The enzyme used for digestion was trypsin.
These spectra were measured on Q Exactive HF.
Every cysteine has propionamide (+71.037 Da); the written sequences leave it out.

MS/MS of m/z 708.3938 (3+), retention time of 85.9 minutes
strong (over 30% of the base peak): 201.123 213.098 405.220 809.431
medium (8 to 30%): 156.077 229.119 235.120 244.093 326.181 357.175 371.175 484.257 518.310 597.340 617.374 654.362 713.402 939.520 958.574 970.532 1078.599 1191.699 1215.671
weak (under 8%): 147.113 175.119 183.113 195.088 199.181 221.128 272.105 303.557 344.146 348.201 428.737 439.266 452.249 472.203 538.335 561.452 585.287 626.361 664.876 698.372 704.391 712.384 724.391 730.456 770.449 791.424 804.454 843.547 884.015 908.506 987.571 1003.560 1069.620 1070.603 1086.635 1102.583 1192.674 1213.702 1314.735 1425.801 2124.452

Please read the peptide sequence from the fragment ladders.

Precursor m/z = 708.3938, charge = 3+, neutral mass = 2122.160 Da.

y ladder from the C-terminus, baseline water + proton = 19.018:
y1 156.077: +137.059 = H
y2 213.098: +57.021 = G
y3 326.181: +113.083 = L/I
y4 439.266: +113.085 = L/I
y5 538.335: +99.069 = V
y6 712.384: +174.049 = C(+71.04)
y7 809.431: +97.047 = P
y8 908.506: +99.075 = V
y10 1078.599: +170.093 = a gap consistent with A + V, or G + L/I
y11 1191.699: +113.100 = L/I
y13 1425.801: +234.102 = a gap consistent with A + Y, or F + S, or H + P
The last y ion falls 697.37 short of MH+, which corresponds to an unread stretch

For the b series, read from the N-terminus and start from a proton (1.007):
b2 229.119: +228.112 = a gap consistent with D + L/I, or E + V, or M + P
b3 357.175: +128.056 = Q
b4 472.203: +115.028 = D
b5 585.287: +113.084 = L/I
b6 698.372: +113.085 = L/I
b 1102.583: +404.211 = an unread stretch
b 1215.671: +113.088 = L/I
b 1314.735: +99.064 = V

The complement of y 1078.599 lies 57.01 from b 1102.583: G

So far the sequence reads (228.112 Da)QDLL(234.102 Da)LGLVPCVLLGH, with masses in place of the unread parts. Mass does not tell L from I, so L stands for either.

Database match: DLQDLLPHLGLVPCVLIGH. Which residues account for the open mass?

228.112 Da is DL, whose residues add up to 228.111.
234.102 Da is PH, whose residues add up to 234.112.
Its calculated mass is 2122.161 Da, and the precursor gives 2122.160.

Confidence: 0.99
Peak assignments: 156.077 [y_1] | 195.088 [y_2-H2O] | 201.123 [a_2] | 213.098 [y_2] | 229.119 [b_2] | 235.120 [internal PH] | 244.093 [internal QD] | 272.105 [internal PC] | 326.181 [y_3] | 348.201 [internal LPH] | 357.175 [b_3] | 371.175 [internal VPC] | 405.220 [y_7²⁺] | 439.266 [y_4] | 472.203 [b_4] | 484.257 [internal LVPC] | 518.310 [internal PHLGL] | 538.335 [y_5] | 585.287 [b_5] | 597.340 [internal PCVLI] | 617.374 [internal PHLGLV] | 654.362 [internal PCVLIG] | 664.876 [y_12²⁺] | 698.372 [b_6] | 712.384 [y_6] | 713.402 [y_13²⁺] | 809.431 [y_7] | 884.015 [y_16²⁺] | 908.506 [y_8] | 939.520 [y_17-NH3²⁺] | 1078.599 [y_10] | 1102.583 [b_10] | 1191.699 [y_11] | 1215.671 [b_11] | 1314.735 [b_12] | 1425.801 [y_13]